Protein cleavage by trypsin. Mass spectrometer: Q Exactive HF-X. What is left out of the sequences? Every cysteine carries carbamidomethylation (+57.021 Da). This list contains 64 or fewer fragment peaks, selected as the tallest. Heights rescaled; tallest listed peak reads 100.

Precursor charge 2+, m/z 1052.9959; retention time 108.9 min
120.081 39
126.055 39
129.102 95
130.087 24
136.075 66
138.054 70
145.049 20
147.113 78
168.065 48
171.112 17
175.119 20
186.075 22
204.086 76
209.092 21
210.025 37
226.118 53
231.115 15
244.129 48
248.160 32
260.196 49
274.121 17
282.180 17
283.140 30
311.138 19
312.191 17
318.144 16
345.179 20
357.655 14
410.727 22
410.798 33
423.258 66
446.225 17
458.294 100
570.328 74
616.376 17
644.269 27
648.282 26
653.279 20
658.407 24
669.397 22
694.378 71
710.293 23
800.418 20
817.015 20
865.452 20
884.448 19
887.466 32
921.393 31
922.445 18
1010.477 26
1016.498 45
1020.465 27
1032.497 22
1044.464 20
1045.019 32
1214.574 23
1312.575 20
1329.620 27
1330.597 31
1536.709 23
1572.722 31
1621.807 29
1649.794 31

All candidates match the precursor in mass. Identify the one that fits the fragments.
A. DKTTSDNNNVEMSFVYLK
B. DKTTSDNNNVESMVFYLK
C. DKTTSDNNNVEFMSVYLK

Choose B, DKTTSDNNNVESMVFYLK. The counts of b and y ions that match are 11 for A, 13 for B and 10 for C.

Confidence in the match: secure, 99%
Assigned peaks: imm. F = 120.081, y1-H2O = 129.102, y1-NH3 = 130.087, imm. Y = 136.075, y1 = 147.113, b2-H2O = 226.118, b2 = 244.129, y2 = 260.196, b3 = 345.179, y3 = 423.258, b4 = 446.225, y4 = 570.328, b12-H2O²⁺ = 644.269, b6 = 648.282, b12²⁺ = 653.279, y5 = 669.397, b13-NH3²⁺ = 710.293, y7 = 887.466, y8 = 1016.498, y13 = 1572.722